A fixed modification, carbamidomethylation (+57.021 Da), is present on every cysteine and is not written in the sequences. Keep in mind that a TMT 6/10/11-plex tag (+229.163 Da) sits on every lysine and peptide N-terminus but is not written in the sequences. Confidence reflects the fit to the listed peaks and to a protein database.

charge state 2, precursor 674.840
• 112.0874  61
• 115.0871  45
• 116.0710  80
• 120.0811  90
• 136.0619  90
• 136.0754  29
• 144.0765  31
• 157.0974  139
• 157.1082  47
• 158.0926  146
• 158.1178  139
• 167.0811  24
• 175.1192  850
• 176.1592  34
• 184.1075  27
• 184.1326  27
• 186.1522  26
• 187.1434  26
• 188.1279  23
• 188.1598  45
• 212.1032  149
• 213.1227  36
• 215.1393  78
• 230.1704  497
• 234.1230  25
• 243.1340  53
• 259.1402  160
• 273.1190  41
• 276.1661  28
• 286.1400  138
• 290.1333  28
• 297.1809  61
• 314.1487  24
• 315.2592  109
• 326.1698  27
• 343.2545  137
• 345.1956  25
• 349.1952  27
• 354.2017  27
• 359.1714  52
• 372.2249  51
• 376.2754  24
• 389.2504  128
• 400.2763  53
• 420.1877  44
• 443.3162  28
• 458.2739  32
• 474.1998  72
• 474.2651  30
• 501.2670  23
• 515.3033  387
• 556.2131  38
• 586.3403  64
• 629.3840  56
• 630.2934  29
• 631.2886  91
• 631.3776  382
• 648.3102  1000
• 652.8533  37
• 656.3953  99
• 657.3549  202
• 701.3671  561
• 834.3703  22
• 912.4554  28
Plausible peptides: {"LGDADPNFDR": "99%"}
Modified residues: only the fixed ones
Intensity explained: 63%
Cleavages seen: 7 of 9
Source protein: Serine/threonine-protein kinase SIK3 (Sik3, Q6P4S6)
Residues: 319-328
Organism: Mus musculus
Neutral mass: 1347.665 Da
Residues whose order the peaks leave open: P6-N7, F8-D9
Annotation: 175.1192 [y1]; 648.3102 [y5]; 834.3703 [y7]; 343.2545 [b1]; 400.2763 [b2]; 515.3033 [b3]; 586.3403 [b4]; 701.3671 [b5]; 912.4554 [b7]; 157.1082 [y1-H2O]; 158.0926 [y1-NH3]; 273.1190 [y2-NH3]; 420.1877 [y3-NH3]; 630.2934 [y5-H2O]; 631.2886 [y5-NH3]; 315.2592 [a1]; 184.1075 [int. PN-CO]; 212.1032 [int. PN]; 359.1714 [int. PNF]; 474.1998 [int. DPNF]; 112.0874 [imm. R-NH3]; 120.0811 [imm. F]; 230.1704 [intact tag]

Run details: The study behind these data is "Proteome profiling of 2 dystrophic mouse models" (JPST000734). The sample comes from Mus musculus. The proteins underwent trypsin digestion. Fragmentation by HCD; spectra measured on Q Exactive.